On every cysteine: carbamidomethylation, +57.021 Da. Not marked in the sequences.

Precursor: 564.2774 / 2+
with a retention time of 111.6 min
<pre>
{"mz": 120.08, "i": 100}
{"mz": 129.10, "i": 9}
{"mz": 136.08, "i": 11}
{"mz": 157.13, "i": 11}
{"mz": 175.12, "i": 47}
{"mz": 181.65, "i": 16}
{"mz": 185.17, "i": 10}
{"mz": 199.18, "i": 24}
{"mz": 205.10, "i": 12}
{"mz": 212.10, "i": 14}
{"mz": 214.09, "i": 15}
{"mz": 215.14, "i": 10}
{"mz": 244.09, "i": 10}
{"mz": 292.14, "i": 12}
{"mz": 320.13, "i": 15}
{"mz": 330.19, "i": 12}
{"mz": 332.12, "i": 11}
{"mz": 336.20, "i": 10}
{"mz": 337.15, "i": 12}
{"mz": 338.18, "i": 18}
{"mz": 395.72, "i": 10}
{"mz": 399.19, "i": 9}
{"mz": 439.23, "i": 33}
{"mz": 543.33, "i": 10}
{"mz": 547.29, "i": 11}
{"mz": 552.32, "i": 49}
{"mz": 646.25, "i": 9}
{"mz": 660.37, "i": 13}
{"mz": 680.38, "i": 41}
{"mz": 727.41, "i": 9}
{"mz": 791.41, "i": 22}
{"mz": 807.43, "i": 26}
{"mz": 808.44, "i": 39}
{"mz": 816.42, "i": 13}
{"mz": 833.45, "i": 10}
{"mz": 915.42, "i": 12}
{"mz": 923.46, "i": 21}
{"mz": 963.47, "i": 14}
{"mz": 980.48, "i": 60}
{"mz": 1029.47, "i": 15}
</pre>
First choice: FGDQQLTYR
ID confidence: 0.99
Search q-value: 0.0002
Source protein: Medium/long-chain-fatty-acid--CoA ligase FadD6 (fadD6, O05307)
Location: 68-76
Measured neutral mass: 1126.540 Da
Order taken from the database: none
Peak assignments:
120.08 imm(F)
136.08 imm(Y)
175.12 y1
205.10 b2
215.14 int LT
244.09 int DQ
320.13 b3
338.18 y2
395.72 y6-H2O++
439.23 y3
552.32 y4
680.38 y5
791.41 y6-NH3
808.44 y6
923.46 y7
980.48 y8

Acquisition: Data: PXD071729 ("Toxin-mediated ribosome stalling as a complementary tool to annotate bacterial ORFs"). The specimen is from Mycobacterium tuberculosis H37Rv. Protease used: trypsin. The mass spectrometer used for acquisition was Orbitrap Eclipse.